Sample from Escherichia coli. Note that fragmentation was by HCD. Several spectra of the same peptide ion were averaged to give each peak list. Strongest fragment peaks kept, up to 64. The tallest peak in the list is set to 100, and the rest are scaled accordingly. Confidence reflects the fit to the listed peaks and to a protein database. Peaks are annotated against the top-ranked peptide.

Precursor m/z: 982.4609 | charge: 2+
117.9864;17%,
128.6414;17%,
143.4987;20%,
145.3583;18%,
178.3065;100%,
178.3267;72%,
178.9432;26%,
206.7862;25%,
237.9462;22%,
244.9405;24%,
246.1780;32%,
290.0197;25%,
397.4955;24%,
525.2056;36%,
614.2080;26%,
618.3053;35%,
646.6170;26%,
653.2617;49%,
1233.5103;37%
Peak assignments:
ion	m/z
y_2 +VK	246.18
y_5 +EEN	618.31
b_5	525.21
b_6 +Q	653.26
b_11	1233.51
Peptide: GENSHQQAAFYIEENVK
Probability correct: 90%
Modified residues: none
Elemental formula: C85H126N24O30
Calculated mass: 1962.9072 Da
Explained intensity: 30%
Protein match: Bifunctional purine biosynthesis protein PurH (purH, P15639)
Position in protein: 229-245